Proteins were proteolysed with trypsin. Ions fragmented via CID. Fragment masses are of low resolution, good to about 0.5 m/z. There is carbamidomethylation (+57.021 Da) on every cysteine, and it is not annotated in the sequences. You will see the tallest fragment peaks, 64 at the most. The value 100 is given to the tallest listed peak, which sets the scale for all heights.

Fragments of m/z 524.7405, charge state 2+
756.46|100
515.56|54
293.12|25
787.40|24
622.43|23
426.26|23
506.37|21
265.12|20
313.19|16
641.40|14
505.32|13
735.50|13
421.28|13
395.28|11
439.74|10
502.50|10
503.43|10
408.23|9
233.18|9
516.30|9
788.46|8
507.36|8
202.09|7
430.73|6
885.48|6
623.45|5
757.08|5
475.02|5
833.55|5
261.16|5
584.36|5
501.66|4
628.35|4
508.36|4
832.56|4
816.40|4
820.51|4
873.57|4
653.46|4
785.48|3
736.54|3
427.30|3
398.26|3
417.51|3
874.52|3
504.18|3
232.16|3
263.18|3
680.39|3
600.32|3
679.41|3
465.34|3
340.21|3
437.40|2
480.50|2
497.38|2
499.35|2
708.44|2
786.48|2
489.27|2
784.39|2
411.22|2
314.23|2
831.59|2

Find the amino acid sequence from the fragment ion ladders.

The precursor is at m/z 524.7405, its charge is 2+, and its neutral mass is 1047.466 Da.

y ions: C-terminus first, starting mass water plus a proton (19.018):
y? 421.28: +402.26 = residues not identified by this step
y? 584.36: +163.08 = Y
y? 641.40: +57.04 = G
y? 756.46: +115.06 = D
y? 885.48: +129.02 = E
From the final y ion to the whole peptide (MH+): 162.99 = Y

b series, N-terminal residue first, counted from a proton (1.007):
b2 293.12: +292.11 = possibly E + Y
b3 408.23: +115.11 = D
b4 465.34: +57.11 = G
b5 628.35: +163.01 = Y
From: last b ion; to: whole peptide (MH+ - H2O); difference: 402.11 = residues not identified by this step

Partial sequence: YEDGY[gap 402.26].

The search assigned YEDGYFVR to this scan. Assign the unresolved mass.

FVR accounts for the 402.26 gap (calc. 402.238).
Whole peptide: calculated 1047.466 Da, measured 1047.466.

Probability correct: 0.99
Peak assignments: a2 at 265.12 | b2 at 293.12 | b3 at 408.23 | y3 at 421.28 | b4 at 465.34 | precursor-18^2+ at 515.56 | y4 at 584.36 | a5 at 600.32 | b5 at 628.35 | y5 at 641.40 | y6 at 756.46 | y7 at 885.48